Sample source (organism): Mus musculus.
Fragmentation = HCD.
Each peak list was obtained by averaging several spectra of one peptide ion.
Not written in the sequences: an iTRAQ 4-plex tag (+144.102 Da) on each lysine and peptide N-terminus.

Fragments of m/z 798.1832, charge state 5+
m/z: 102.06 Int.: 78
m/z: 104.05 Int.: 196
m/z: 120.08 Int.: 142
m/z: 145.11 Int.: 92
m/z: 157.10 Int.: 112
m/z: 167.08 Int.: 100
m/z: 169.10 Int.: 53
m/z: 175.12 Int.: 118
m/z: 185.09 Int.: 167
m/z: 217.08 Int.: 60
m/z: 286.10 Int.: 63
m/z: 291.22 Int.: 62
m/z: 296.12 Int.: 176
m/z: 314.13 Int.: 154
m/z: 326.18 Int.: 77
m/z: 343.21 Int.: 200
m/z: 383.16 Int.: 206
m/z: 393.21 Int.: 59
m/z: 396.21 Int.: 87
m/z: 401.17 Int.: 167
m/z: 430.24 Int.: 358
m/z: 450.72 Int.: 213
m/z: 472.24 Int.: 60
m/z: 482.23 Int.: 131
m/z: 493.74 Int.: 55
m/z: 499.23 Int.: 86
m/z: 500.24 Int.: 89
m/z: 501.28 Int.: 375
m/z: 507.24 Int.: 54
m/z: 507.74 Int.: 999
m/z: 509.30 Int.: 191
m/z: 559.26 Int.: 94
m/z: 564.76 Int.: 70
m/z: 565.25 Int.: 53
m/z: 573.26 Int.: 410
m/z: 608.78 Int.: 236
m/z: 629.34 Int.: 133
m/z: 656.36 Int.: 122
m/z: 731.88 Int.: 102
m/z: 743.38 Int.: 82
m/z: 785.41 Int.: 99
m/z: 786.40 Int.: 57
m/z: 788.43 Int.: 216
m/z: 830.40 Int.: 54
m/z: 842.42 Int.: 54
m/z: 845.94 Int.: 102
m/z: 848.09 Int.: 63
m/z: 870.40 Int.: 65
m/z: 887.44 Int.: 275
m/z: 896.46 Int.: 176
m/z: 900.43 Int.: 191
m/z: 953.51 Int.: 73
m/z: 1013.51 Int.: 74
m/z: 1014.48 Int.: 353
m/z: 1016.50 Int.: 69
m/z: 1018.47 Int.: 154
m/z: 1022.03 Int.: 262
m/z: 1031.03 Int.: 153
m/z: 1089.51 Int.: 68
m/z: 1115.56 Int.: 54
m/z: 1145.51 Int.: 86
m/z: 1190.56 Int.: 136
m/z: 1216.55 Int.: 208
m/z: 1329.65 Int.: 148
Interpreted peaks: y1 175.12, y3 343.21, y4 430.24, y5 501.28, y6 629.34, y7 743.38, y8 830.40, y9 887.44, y10 1018.47, y11 1089.51, y12 1190.56, y13^2 731.88, y14^2 788.43, y15^2 845.94, y16^2 896.46, b2 396.21, b3 509.30, b4 656.36, b5 785.41, b5^2 393.21, b6 900.43, b6^2 450.72, b7 1014.48, b7^2 507.74, b8 1145.51, b8^2 573.26, b9 1216.55, b9^2 608.78, b10 1329.65, y3-17 326.18, y9-17 870.40, y19-98^2 1031.03, b7-17^2 499.23, b8-17^2 564.76, PS-28 internal 157.10, PS-18 internal 167.08, PA internal 169.10, PS internal 185.09, SE internal 217.08, PSE-18 internal 296.12, PSE internal 314.13, PSES internal 401.17, PSESV internal 500.24, immonium E 102.06, immonium M 104.05, immonium F 120.08, intact tag 145.11, b8-17^2 iso1 565.25, b5 iso1 786.40
Candidates:
1) HNLFEDNMALPSESVS[Phospho]SLTDLKTAMGSNQASPAR: 0.35
2) HNLFEDNMALPSESVSS[Phospho]LTDLKTAMGSNQASPAR: 0.35
3) HNLFEDNMALPS[Phospho]ESVSSLTDLKTAMGSNQASPAR: 0.10
4) HNLFEDNMALPSES[Phospho]VSSLTDLKTAMGSNQASPAR: 0.10
The fragments leave the site open.
Protein: Protein Niban 1 (Niban1, Q3UW53)
Protein positions: 565-598